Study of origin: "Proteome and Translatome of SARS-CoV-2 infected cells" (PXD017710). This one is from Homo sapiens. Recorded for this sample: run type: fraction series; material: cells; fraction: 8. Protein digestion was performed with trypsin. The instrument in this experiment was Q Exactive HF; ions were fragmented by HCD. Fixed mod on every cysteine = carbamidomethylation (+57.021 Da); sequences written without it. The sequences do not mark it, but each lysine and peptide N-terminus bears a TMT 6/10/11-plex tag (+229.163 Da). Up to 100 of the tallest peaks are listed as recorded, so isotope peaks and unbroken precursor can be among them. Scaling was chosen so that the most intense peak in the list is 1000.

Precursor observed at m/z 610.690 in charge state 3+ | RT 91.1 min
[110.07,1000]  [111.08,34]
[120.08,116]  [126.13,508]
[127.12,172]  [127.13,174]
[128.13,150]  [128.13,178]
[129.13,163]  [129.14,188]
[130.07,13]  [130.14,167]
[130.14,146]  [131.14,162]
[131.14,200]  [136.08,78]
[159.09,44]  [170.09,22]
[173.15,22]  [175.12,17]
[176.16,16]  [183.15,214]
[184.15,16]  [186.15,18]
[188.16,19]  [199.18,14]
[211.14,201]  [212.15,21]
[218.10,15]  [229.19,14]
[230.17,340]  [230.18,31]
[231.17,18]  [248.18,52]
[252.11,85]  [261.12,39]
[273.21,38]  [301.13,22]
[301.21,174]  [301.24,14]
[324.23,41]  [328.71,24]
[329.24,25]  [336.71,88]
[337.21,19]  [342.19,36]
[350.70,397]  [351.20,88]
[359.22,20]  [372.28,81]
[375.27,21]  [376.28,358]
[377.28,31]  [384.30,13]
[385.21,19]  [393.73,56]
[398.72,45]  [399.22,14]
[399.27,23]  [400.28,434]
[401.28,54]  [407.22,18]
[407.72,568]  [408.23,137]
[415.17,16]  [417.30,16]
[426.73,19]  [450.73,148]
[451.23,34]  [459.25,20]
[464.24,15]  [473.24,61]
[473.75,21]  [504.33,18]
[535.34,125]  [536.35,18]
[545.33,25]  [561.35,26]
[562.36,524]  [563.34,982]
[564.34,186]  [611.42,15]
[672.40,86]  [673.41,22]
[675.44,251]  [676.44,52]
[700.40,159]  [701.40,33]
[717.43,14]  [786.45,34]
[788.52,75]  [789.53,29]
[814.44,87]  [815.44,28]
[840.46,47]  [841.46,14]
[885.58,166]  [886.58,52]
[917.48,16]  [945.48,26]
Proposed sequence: AVYHNMPLIWK
Estimated probability: 99%
Other contenders: -
PTMs: only the fixed ones
Monoisotopic mass: 1829.0428 Da
Intensity explained: 90%
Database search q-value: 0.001
Protein match: Small ribosomal subunit protein mS27 (MRPS27, Q92552)
Measured neutral mass: 1829.048 Da
Residues the ladder does not order: none
Fragment matches: 110.07 Imm-H | 111.08 Imm-H M+1 | 126.13 reporter ion | 127.12 reporter ion | 127.13 reporter ion | 128.13 reporter ion | 128.13 reporter ion | 129.13 reporter ion | 129.14 reporter ion | 130.14 reporter ion | 130.14 reporter ion | 131.14 reporter ion | 131.14 reporter ion | 136.08 Imm-Y | 159.09 Imm-W | 183.15 int PL-CO | 184.15 int PL-CO M+1 | 211.14 int PL | 212.15 int PL M+1 | 230.17 tag ion | 231.17 tag ion M+1 | 252.11 int HN | 273.21 a1 | 301.13 int YH | 301.21 b1 | 324.23 int PLI | 342.19 int MPL | 350.70 b4^2 | 351.20 b4^2 M+1 | 372.28 a2 | 376.28 y1 | 377.28 y1 M+1 | 398.72 b5-H2O^2 | 399.22 b5-H2O^2 M+1 | 400.28 b2 | 401.28 b2 M+1 | 407.72 b5^2 | 408.23 b5^2 M+1 | 415.17 int YHN | 464.24 b6-H2O^2 | 473.24 b6^2 | 473.75 b6^2 M+1 | 535.34 a3 | 536.35 a3 M+1 | 545.33 b3-H2O | 562.36 y2 | 563.34 b3 | 564.34 b3 M+1 | 672.40 a4 | 673.41 a4 M+1 | 675.44 y3 | 676.44 y3 M+1 | 700.40 b4 | 701.40 b4 M+1 | 786.45 a5 | 788.52 y4 | 789.53 y4 M+1 | 814.44 b5 | 815.44 b5 M+1 | 885.58 y5 | 886.58 y5 M+1 | 917.48 a6 | 945.48 b6